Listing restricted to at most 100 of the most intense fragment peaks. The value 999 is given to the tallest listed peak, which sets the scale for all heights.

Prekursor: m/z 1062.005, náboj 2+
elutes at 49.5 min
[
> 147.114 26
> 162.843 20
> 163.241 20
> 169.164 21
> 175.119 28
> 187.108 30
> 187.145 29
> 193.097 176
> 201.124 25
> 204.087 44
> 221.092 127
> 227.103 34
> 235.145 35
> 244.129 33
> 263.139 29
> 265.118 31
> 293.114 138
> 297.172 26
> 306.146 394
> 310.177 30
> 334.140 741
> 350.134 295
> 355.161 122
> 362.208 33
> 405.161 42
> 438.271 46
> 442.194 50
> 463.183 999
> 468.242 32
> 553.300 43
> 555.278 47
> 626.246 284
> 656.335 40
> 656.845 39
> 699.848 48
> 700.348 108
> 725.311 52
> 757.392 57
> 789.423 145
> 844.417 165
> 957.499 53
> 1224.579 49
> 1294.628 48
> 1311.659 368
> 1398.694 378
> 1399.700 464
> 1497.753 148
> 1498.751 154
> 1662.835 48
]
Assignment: [Acetyl]-AGYEYVSPEQLSGFDKYK (high, 99%)
Mods: acetylation on the N-terminus | Elemental formula: C98H139N21O32 | Monoisotopic mass: 2121.9895 Da | Bond coverage: 12 of 17 | Protein: Ethanolaminephosphotransferase 1 (Selenoi, Q80TA1) | Residues: 2-19 | Species: Mus musculus | Neutral mass: 2121.995 Da
Assigned peaks:
y1: 147.114
internal VS: 187.108
internal GY-CO: 193.097
internal LS: 201.124
internal GY: 221.092
internal PE: 227.103
internal YV-CO: 235.145
internal DK: 244.129
internal YV: 263.139
internal YE-CO: 265.118
internal YE: 293.114
a3: 306.146
y2: 310.177
b3: 334.140
internal GYE: 350.134
internal PEQ: 355.161
y3: 438.271
internal SPEQ: 442.194
b4: 463.183
internal PEQL: 468.242
y4: 553.300
internal PEQLS: 555.278
b5: 626.246
y11^2: 656.335
y12^2: 699.848
b6: 725.311
y6: 757.392
y7: 844.417
y8: 957.499
y11-NH3: 1294.628
y11: 1311.659
y12: 1398.694
y12+i: 1399.700
y13: 1497.753
y13+i: 1498.751

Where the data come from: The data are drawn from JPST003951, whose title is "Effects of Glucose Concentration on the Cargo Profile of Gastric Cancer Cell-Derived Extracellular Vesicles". The sample material stems from Mus musculus. Recorded for this sample: strain: GAN-KP gastric cancer cells; material: extracellular vesicles from conditioned medium. Digest: trypsin. Recorded on Q Exactive.